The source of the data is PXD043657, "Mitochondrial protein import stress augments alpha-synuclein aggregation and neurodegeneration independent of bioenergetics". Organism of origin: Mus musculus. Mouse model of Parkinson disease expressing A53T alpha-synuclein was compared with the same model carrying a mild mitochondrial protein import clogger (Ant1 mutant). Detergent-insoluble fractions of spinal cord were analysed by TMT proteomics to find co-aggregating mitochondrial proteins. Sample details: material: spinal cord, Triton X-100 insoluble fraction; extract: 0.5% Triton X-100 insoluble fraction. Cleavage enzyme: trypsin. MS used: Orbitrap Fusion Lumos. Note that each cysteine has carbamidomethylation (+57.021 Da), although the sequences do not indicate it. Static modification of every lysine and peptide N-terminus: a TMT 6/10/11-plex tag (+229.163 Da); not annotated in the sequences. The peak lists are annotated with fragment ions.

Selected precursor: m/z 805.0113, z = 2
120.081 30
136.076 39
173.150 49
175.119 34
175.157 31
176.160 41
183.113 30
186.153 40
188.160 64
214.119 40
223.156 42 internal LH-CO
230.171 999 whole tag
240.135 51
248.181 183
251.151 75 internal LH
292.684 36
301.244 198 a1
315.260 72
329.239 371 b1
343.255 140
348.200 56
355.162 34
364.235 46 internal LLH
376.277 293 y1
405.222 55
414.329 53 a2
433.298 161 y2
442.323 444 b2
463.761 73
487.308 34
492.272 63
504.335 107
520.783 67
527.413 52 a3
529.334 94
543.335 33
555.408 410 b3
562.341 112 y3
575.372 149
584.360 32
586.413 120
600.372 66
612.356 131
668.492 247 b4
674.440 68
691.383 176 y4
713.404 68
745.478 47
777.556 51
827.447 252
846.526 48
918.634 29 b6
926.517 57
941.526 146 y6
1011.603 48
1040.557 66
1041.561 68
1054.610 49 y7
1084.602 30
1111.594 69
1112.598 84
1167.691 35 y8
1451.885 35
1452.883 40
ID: VLLLHLEEGK (confident)
Calculated monoisotopic mass: 1608.0016 Da; Intensity explained: 57%; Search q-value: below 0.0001; Protein match: Unconventional myosin-Va (Myo5a, Q99104); Protein positions: 37-46; Species: Mus musculus; Order not fixed by the main ion series: H5-L6